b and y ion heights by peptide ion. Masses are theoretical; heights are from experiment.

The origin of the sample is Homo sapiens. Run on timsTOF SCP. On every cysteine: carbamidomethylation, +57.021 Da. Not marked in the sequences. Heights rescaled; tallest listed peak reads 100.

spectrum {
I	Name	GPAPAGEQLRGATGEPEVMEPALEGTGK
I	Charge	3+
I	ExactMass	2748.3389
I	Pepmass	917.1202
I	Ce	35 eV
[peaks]
226.119,37.04% (b3)
305.182,92.58% (y3)
362.203,74.80% (y4)
451.230,60.74% (b6)
451.235,59.28% (y9++)
491.246,17.04% (y5)
604.330,54.83% (y6)
675.367,55.57% (y7)
679.337,100.00% (y13++)
696.847,66.65% (b15++)
772.420,43.70% (y8)
822.893,41.48% (y16++)
859.429,77.05% (b18++)
901.463,6.67% (y9)
924.949,51.12% (b19++)
977.516,29.64% (b10)
989.470,91.11% (b20++)
1032.503,42.21% (y10)
1085.544,65.92% (y21++)
1178.576,72.61% (y23++)
1262.621,39.26% (y25++)
1357.667,49.63% (y13)
1392.687,28.15% (b15)
}

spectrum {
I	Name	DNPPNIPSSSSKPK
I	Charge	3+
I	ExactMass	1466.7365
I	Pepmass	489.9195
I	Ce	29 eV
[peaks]
230.077,92.48% (b2)
372.261,64.99% (y3)
409.224,100.00% (y8++)
459.293,56.69% (y4)
538.226,26.66% (b5)
546.325,84.18% (y5)
571.314,50.00% (y11++)
619.841,76.66% (y12++)
633.357,58.35% (y6)
651.310,41.67% (b6)
720.389,89.99% (y7)
817.441,56.69% (y8)
1044.568,20.00% (y10)
}

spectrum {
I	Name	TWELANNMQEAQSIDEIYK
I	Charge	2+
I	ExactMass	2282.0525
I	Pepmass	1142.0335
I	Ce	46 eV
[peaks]
288.134,77.20% (b2)
310.176,90.43% (y2)
417.177,100.00% (b3)
423.260,55.86% (y3)
530.261,7.35% (b4)
552.303,72.80% (y4)
601.298,47.80% (b5)
667.330,71.34% (y5)
715.341,55.13% (b6)
780.414,28.69% (y6)
829.384,32.35% (b7)
867.446,30.88% (y7)
960.424,18.38% (b8)
995.504,65.43% (y8)
1066.542,47.80% (y9)
1088.483,44.85% (b9)
1195.584,33.81% (y10)
1323.643,52.93% (y11)
}

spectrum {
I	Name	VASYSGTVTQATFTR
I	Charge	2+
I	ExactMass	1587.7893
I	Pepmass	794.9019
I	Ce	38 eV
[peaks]
258.145,71.34% (b3)
276.167,85.35% (y2)
421.208,22.00% (b4)
508.240,66.02% (b5)
524.283,96.68% (y4)
565.262,35.33% (b6)
595.320,44.68% (y5)
666.309,36.67% (b7)
723.378,100.00% (y6)
824.426,38.67% (y7)
866.425,55.32% (b9)
923.495,58.01% (y8)
1024.542,31.32% (y9)
1065.521,29.32% (b11)
1081.564,58.64% (y10)
1168.596,28.66% (y11)
}

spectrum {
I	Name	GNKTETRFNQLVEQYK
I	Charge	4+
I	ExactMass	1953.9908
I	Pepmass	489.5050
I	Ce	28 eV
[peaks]
310.176,27.47% (y2)
394.206,32.40% (b7++)
401.214,22.53% (b4)
438.235,37.35% (y3)
467.741,17.59% (b8++)
511.269,26.54% (y8++)
524.762,70.70% (b9++)
530.257,27.78% (b5)
567.277,75.63% (y4)
588.791,63.87% (b10++)
645.333,26.86% (b11++)
666.346,100.00% (y5)
777.899,29.64% (y12++)
779.430,13.27% (y6)
907.488,16.98% (y7)
1048.517,19.14% (b9)
1176.576,18.82% (b10)
}

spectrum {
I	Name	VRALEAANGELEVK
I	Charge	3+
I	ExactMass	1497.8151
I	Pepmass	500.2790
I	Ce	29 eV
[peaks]
246.181,16.72% (y2)
256.177,27.88% (b2)
356.211,17.42% (b7++)
375.224,31.35% (y3)
413.233,32.76% (b8++)
440.298,60.64% (b4)
488.308,3.83% (y4)
569.341,81.20% (b5)
617.350,17.77% (y5)
640.378,48.10% (b6)
674.372,100.00% (y6)
700.381,19.86% (y13++)
711.415,57.86% (b7)
788.415,27.88% (y7)
825.458,18.47% (b8)
859.452,39.72% (y8)
882.479,28.93% (b9)
}

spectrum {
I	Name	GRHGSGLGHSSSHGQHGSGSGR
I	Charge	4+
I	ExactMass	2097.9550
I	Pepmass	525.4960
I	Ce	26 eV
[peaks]
329.157,52.73% (y7++)
361.688,81.20% (b8++)
408.210,55.76% (b4)
421.697,100.00% (y9++)
430.218,56.35% (b9++)
463.226,41.82% (y5)
490.226,73.93% (y10++)
520.247,38.79% (y6)
533.742,69.09% (y11++)
552.264,21.22% (b6)
620.774,93.31% (y13++)
657.306,49.10% (y7)
717.815,50.29% (y15++)
722.369,54.54% (b8)
842.386,49.71% (y9)
}

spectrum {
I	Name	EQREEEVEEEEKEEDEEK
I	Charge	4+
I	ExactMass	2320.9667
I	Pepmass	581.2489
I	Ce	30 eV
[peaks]
276.155,56.35% (y2)
336.651,81.01% (b5++)
401.172,100.00% (b6++)
405.198,27.86% (y3)
450.707,81.01% (b7++)
453.706,72.17% (y7++)
515.228,46.19% (b8++)
518.227,48.10% (y8++)
520.225,60.11% (y4)
543.252,62.65% (b4)
582.749,46.19% (y9++)
647.270,44.95% (y10++)
649.268,51.27% (y5)
672.295,89.26% (b5)
708.792,63.28% (b11++)
711.791,89.89% (y11++)
761.326,62.01% (y12++)
778.310,36.08% (y6)
801.337,75.93% (b6)
825.847,42.41% (y13++)
890.368,66.46% (y14++)
900.406,14.56% (b7)
906.405,65.82% (y7)
959.395,94.92% (b15++)
1164.490,36.72% (y9)
}